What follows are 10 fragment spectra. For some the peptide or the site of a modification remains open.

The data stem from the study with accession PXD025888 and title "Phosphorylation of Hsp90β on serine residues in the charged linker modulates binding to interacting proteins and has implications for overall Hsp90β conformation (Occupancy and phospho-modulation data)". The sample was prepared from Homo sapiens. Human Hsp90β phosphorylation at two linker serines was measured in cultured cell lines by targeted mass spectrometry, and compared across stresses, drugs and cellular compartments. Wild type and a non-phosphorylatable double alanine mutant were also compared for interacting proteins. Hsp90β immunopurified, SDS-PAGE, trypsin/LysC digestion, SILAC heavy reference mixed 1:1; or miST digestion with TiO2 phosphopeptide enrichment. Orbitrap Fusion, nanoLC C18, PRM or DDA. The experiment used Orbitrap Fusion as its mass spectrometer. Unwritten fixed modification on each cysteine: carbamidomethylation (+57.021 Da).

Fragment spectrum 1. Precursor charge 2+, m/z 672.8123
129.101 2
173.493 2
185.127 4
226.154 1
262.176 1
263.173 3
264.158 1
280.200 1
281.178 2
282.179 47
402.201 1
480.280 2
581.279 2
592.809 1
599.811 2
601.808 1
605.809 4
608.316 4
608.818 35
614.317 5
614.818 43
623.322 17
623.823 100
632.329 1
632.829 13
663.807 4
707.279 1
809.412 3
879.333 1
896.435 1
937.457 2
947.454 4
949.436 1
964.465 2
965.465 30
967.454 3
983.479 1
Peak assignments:
m/z 185.127: y1 +R[Label:13C(6)15N(4)]
m/z 282.179: y2 +P
m/z 280.200: b2 +IR[Label:13C(6)15N(4)]
m/z 480.280: b4 +AE
m/z 809.412: b8
m/z 263.173: b2-NH3
m/z 965.465: b10-H3PO4
m/z 623.823: precursor-H3PO4++
m/z 663.807: precursor-H2O++
Suggested sequence: IR[Label:13C(6)15N(4)]AENGTGSS[Phospho]PR[Label:13C(6)15N(4)]
Probability: 98%
Other contenders: none

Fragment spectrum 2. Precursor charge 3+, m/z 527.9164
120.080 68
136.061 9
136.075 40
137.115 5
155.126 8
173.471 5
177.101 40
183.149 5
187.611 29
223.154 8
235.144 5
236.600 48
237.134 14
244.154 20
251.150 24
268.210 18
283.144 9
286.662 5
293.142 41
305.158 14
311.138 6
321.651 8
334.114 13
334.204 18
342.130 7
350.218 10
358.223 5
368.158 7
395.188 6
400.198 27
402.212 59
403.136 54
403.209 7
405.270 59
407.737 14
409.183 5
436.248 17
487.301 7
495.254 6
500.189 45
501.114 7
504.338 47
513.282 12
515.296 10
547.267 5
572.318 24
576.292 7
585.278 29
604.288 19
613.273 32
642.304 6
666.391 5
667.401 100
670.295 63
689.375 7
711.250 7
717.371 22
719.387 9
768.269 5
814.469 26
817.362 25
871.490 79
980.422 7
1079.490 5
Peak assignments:
m/z 155.126: y1 +K[Label:13C(6)15N(2)]
m/z 268.210: y2 +L
m/z 405.270: y3 +H
m/z 504.338: y4 +V
m/z 667.401: y5 +Y
m/z 334.204: y5++
m/z 814.469: y6 +F
m/z 407.737: y6++
m/z 871.490: y7 +G
m/z 436.248: y7++
m/z 334.114: b2 +S[Phospho]R[Label:13C(6)15N(4)]
m/z 501.114: b3 +S[Phospho]
m/z 711.250: b5 +PL
m/z 768.269: b6 +G
m/z 137.115: y1-H2O
m/z 403.136: b3-H3PO4
m/z 500.189: b4-H3PO4
m/z 613.273: b5-H3PO4
m/z 670.295: b6-H3PO4
m/z 817.362: b7-H3PO4
m/z 409.183: b7-H3PO4++
m/z 980.422: b8-H3PO4
m/z 1079.490: b9-H3PO4
m/z 495.254: precursor-H3PO4+++
m/z 223.154: int. HL-CO
m/z 237.134: int. VH
m/z 251.150: int. HL
m/z 283.144: int. FY-CO
m/z 311.138: int. FY
m/z 350.218: int. VHL
m/z 368.158: int. GFY
m/z 400.198: int. YVH
m/z 513.282: int. YVHL
m/z 547.267: int. FYVH
m/z 120.080: imm. F
m/z 136.075: imm. Y
Suggested sequence: S[Phospho]R[Label:13C(6)15N(4)]S[Phospho]PLGFYVHLK[Label:13C(6)15N(2)]
Probability: 99%
Other contenders: none

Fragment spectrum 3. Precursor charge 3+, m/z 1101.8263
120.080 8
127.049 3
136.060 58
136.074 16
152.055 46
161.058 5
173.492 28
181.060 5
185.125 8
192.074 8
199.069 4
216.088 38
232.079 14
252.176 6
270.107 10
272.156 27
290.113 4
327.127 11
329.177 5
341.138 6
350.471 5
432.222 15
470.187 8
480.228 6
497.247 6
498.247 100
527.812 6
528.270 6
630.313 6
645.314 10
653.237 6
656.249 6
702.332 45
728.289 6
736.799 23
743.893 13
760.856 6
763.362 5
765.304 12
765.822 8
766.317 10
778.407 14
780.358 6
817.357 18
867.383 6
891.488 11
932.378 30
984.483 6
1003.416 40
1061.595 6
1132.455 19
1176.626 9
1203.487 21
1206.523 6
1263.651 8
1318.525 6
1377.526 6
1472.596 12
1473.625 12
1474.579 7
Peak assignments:
m/z 185.125: y1 +R[Label:13C(6)15N(4)]
m/z 272.156: y2 +S
m/z 498.247: y4 +PE
m/z 645.314: y5 +F
m/z 702.332: y6 +G
m/z 817.357: y7 +D
m/z 932.378: y8 +D
m/z 1003.416: y9 +A
m/z 1132.455: y10 +E
m/z 1203.487: y11 +A
m/z 1318.525: y12 +D
m/z 1472.596: y14 +PG
m/z 736.799: y14++
m/z 765.304: y15++ +G
m/z 329.177: b3 +SQL
m/z 528.270: b5 +QA
m/z 778.407: b7 +LH
m/z 891.488: b8 +I
m/z 1061.595: b10 +GL
m/z 1176.626: b11 +D
m/z 1263.651: b12 +S
m/z 480.228: y4-H2O
m/z 728.289: y14-NH3++
m/z 199.069: b2-NH3
m/z 270.107: int. PGD
m/z 327.127: int. GPGD
m/z 341.138: int. PGDA
m/z 470.187: int. PGDAE
m/z 120.080: imm. F
Suggested sequence: SQLQALHIGLDSSS[Phospho]IGSGPGDAEADDGFPESR[Label:13C(6)15N(4)]
Probability: 35%
Other contenders: SQLQALHIGLDSS[Phospho]SIGSGPGDAEADDGFPESR[Label:13C(6)15N(4)] (35%); SQLQALHIGLDSSSIGS[Phospho]GPGDAEADDGFPESR[Label:13C(6)15N(4)] (20%); SQLQALHIGLDS[Phospho]SSIGSGPGDAEADDGFPESR[Label:13C(6)15N(4)] (10%)
The peaks do not settle the modification site.

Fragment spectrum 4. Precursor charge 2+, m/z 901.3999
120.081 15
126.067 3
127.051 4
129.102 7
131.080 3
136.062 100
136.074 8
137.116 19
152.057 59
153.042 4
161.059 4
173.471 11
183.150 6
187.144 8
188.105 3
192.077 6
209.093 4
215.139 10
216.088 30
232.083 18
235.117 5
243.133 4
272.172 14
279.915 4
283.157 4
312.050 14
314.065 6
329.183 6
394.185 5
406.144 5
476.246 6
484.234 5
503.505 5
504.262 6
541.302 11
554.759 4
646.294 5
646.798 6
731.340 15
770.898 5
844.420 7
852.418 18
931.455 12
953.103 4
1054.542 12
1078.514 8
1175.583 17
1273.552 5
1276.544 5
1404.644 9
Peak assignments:
m/z 329.183: y3 +GSR[Label:13C(6)15N(4)]
m/z 476.246: y4 +F
m/z 1273.552: y11
m/z 731.340: y7-H3PO4
m/z 406.144: y7-H2O++
m/z 844.420: y8-H3PO4
m/z 931.455: y9-H3PO4
m/z 1078.514: y10-H3PO4
m/z 1175.583: y11-H3PO4
m/z 1404.644: y13-H3PO4
m/z 770.898: y14-H3PO4++
m/z 283.157: b2-NH3
m/z 852.418: precursor-H3PO4++
m/z 120.081: imm. F
m/z 136.074: imm. Y
Suggested sequence: YK[Label:13C(6)15N(2)]DNPFSLGES[Phospho]FGSR[Label:13C(6)15N(4)]
Probability: 98%
Other contenders: none

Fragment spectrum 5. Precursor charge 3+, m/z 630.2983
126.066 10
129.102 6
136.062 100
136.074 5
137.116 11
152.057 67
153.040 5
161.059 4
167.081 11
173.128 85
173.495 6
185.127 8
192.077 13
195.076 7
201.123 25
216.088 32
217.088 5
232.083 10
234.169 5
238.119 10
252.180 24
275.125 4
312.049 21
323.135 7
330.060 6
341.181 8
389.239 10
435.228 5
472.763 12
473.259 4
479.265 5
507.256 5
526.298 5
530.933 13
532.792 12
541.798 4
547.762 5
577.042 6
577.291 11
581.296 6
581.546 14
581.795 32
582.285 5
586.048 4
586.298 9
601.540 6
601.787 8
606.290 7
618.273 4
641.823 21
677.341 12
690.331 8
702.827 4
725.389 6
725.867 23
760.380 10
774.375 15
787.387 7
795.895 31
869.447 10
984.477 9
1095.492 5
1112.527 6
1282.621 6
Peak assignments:
m/z 252.180: y2 +PK[Label:13C(6)15N(2)]
m/z 389.239: y3 +H
m/z 526.298: y4 +H
m/z 725.389: y6 +AQ
m/z 869.447: y8 +GS
m/z 435.228: y8++
m/z 984.477: y9 +D
m/z 1112.527: y10 +Q
m/z 641.823: y12++ +GL
m/z 677.341: y13++ +A
m/z 725.867: y14++ +P
m/z 201.123: b2 +SL
m/z 137.116: y1-H2O
m/z 234.169: y2-H2O
m/z 547.762: y10-H2O++
m/z 760.380: y15-H3PO4++
m/z 795.895: y16-H3PO4++
m/z 341.181: b4-H3PO4
m/z 173.128: a2
m/z 582.285: int. PAGLQD
Suggested sequence: SLAS[Phospho]PAGLQDGSAQHHPK[Label:13C(6)15N(2)]
Probability: 99%
Other contenders: none

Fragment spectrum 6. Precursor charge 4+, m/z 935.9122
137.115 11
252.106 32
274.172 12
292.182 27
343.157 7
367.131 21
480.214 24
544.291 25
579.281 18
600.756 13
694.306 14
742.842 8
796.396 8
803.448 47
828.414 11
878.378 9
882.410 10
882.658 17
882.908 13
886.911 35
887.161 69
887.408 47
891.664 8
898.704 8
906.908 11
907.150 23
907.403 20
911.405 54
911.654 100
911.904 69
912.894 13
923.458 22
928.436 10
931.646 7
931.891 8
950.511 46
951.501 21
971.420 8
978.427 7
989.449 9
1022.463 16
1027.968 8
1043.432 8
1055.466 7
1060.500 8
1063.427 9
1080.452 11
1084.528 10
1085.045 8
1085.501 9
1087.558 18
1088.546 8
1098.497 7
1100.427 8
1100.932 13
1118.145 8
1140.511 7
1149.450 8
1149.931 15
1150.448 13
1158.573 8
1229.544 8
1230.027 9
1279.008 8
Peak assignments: no ion series assigned
Suggested sequence: no reliable match

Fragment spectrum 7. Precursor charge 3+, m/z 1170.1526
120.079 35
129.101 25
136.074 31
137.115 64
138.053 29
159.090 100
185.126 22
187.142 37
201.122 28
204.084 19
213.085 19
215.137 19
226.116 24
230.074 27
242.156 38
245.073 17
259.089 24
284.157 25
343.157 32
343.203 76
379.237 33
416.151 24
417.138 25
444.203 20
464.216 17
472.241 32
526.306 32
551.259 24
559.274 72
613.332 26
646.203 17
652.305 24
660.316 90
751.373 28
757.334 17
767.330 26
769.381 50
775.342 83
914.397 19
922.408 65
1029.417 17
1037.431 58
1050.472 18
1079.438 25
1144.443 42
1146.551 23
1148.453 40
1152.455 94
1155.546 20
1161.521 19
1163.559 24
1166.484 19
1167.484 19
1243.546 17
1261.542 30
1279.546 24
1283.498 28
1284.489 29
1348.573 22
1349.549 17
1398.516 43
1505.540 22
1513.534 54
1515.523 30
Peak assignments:
m/z 242.156: y2 +SK[Label:13C(6)15N(2)]
m/z 343.203: y3 +T
m/z 472.241: y4 +E
m/z 559.274: y5 +S
m/z 660.316: y6 +T
m/z 775.342: y7 +D
m/z 922.408: y8 +F
m/z 1037.431: y9 +D
m/z 1152.455: y10 +D
m/z 1283.498: y11 +M
m/z 1398.516: y12 +D
m/z 1513.534: y13 +D
m/z 379.237: b3 +K[Label:13C(6)15N(2)]LE
m/z 526.306: b4 +F
m/z 613.332: b5 +S
m/z 1079.438: b9
m/z 1166.484: b10 +S
m/z 1279.546: b11 +L
m/z 137.115: y1-H2O
m/z 757.334: y7-H2O
m/z 769.381: b7-H3PO4
m/z 1148.453: b10-H2O
m/z 1261.542: b11-H2O
m/z 1348.573: b12-H2O
m/z 1349.549: b12-NH3
m/z 187.142: int. TI-CO
m/z 201.122: int. SL
m/z 213.085: int. PD
m/z 215.137: int. TI
m/z 230.074: int. ND
m/z 343.157: int. IND
m/z 416.151: int. NDW
m/z 417.138: int. DWD
m/z 444.203: int. TIND
m/z 120.079: imm. F
m/z 159.090: imm. W
m/z 1167.484: b10 13C
m/z 1284.489: y11 13C
Suggested sequence: K[Label:13C(6)15N(2)]LEFSSS[Phospho]PDSLSTINDWDDMDDFDTSETSK[Label:13C(6)15N(2)]
Probability: 70%
Other contenders: K[Label:13C(6)15N(2)]LEFSS[Phospho]SPDSLSTINDWDDMDDFDTSETSK[Label:13C(6)15N(2)] (20%)
The peaks do not settle the modification site.

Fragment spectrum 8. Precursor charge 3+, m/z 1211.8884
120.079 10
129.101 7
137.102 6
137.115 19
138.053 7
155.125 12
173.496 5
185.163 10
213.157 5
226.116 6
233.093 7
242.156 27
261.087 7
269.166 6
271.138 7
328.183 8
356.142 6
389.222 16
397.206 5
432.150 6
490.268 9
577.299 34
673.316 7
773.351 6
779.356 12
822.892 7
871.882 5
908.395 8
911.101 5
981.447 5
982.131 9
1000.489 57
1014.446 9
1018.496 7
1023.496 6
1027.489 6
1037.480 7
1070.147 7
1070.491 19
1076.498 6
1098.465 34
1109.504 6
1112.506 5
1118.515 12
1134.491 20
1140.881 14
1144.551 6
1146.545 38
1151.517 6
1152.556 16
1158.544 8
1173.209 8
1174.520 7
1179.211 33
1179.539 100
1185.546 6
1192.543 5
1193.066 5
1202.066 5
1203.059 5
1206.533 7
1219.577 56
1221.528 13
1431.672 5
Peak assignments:
m/z 155.125: y1 +K[Label:13C(6)15N(2)]
m/z 242.156: y2 +S
m/z 389.222: y3 +F
m/z 490.268: y4 +T
m/z 577.299: y5 +S
m/z 779.356: y7 +SD
m/z 908.395: y8 +E
m/z 1134.491: y10 +PE
m/z 1221.528: y11 +S
m/z 1219.577: y22++
m/z 213.157: b2 +LV
m/z 328.183: b3 +D
m/z 871.882: b15++
m/z 1076.498: b19++
m/z 137.115: y1-H2O
m/z 1098.465: b10-H3PO4
m/z 822.892: b15-H3PO4++
m/z 185.163: a2
m/z 1179.211: precursor-H3PO4+++
m/z 226.116: int. PQ
m/z 356.142: int. PEE
m/z 120.079: imm. F
m/z 1179.539: precursor-H3PO4+++ 13C
Suggested sequence: LVDVS[Phospho]PDR[Label:13C(6)15N(4)]GS[Phospho]PPSR[Label:13C(6)15N(4)]VPQALNFSPEESDSTFSK[Label:13C(6)15N(2)]
Probability: 95%
Other contenders: none

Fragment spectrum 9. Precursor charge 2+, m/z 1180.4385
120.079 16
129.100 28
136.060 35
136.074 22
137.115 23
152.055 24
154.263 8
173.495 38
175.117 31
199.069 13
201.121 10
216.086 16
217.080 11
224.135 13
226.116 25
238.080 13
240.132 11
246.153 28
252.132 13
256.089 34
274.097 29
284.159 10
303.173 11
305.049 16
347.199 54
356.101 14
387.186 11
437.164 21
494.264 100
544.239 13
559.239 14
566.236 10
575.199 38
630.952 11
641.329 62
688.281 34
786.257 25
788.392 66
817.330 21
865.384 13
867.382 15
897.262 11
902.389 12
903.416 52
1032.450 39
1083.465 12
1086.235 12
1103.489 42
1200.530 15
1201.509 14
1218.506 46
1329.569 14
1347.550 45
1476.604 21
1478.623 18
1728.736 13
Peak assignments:
m/z 175.117: y1 +R
m/z 246.153: y2 +A
m/z 347.199: y3 +T
m/z 494.264: y4 +F
m/z 641.329: y5 +F
m/z 788.392: y6 +F
m/z 903.416: y7 +D
m/z 1032.450: y8 +E
m/z 1103.489: y9 +A
m/z 1218.506: y10 +D
m/z 1347.550: y11 +E
m/z 1476.604: y12 +E
m/z 217.080: b2 +[Acetyl]-SS
m/z 274.097: b3 +G
m/z 437.164: b4 +Y
m/z 1200.530: y10-H2O
m/z 1201.509: y10-NH3
m/z 1329.569: y11-H2O
m/z 199.069: b2-H2O
m/z 256.089: b3-H2O
m/z 786.257: b7-H3PO4
m/z 120.079: imm. F
m/z 136.074: imm. Y
Suggested sequence: [Acetyl]-SSGYS[Phospho]S[Phospho]LEEDAEDFFFTAR
Probability: 98%
Other contenders: none

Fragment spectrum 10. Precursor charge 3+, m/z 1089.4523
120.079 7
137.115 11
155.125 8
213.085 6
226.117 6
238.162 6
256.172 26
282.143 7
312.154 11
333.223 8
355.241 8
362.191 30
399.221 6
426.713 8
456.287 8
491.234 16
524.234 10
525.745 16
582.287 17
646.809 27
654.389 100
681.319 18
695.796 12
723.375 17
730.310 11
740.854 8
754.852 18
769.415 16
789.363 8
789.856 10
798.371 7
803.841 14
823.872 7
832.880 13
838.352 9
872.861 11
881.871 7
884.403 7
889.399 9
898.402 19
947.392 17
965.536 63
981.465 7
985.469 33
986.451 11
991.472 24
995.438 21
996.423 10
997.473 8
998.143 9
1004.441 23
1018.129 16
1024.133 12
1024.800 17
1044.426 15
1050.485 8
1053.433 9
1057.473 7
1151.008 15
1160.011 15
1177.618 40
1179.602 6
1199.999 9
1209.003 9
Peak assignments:
m/z 155.125: y1 +K[Label:13C(6)15N(2)]
m/z 256.172: y2 +T
m/z 355.241: y3 +V
m/z 456.287: y4 +T
m/z 654.389: y6 +PT
m/z 769.415: y7 +D
m/z 965.536: y9 +PV
m/z 1177.618: y11 +PD
m/z 333.223: b2 +R[Label:13C(6)15N(4)]R[Label:13C(6)15N(4)]
m/z 723.375: b5 +QFD
m/z 362.191: b5++
m/z 426.713: b6++ +E
m/z 981.465: b7 +E
m/z 491.234: b7++
m/z 695.796: b10++ +S[Phospho]LE
m/z 137.115: y1-H2O
m/z 238.162: y2-H2O
m/z 120.079: y2-NH3++
m/z 1050.485: b8-H3PO4
m/z 525.745: b8-H3PO4++
m/z 582.287: b9-H3PO4++
m/z 646.809: b10-H3PO4++
m/z 730.310: b11-H3PO4++
m/z 803.841: b12-H3PO4++
m/z 213.085: int. PD
m/z 312.154: int. DPV
m/z 399.221: int. PTTV
m/z 524.234: int. PDPVD
Suggested sequence: R[Label:13C(6)15N(4)]R[Label:13C(6)15N(4)]QFDEES[Phospho]LES[Phospho]FSS[Phospho]MPDPVDPTTVTK[Label:13C(6)15N(2)]
Probability: 50%
Other contenders: R[Label:13C(6)15N(4)]R[Label:13C(6)15N(4)]QFDEES[Phospho]LES[Phospho]FS[Phospho]SMPDPVDPTTVTK[Label:13C(6)15N(2)] (45%)
The peaks do not settle the modification site.